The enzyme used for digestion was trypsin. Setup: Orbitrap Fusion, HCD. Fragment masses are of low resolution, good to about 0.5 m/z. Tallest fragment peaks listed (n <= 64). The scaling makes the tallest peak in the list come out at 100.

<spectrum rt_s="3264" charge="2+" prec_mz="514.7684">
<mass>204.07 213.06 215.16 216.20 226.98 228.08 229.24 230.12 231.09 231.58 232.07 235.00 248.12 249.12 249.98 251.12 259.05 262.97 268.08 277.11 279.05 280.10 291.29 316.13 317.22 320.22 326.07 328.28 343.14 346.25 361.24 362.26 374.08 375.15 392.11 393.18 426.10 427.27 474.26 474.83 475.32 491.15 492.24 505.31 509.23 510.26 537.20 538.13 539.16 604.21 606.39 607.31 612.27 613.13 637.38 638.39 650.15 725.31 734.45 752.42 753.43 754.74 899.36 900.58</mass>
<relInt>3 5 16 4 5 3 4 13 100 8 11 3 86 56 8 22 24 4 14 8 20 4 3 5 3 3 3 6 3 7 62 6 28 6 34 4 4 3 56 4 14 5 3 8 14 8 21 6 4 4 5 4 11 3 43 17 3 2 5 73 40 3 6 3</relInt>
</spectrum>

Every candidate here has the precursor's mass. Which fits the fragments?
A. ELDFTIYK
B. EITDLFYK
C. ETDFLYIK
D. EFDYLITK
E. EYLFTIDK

Option D.

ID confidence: secure
Peak annotations:
230.12  y2-H2O
231.09  y2-NH3
248.12  y2
259.05  b2-H2O
277.11  b2
361.24  y3
362.26  y3 M+1
374.08  b3-H2O
392.11  b3
393.18  b3 M+1
474.26  y4
537.20  b4-H2O
538.13  b4-H2O M+1
637.38  y5
638.39  y5 M+1
734.45  y6-H2O
752.42  y6
753.43  y6 M+1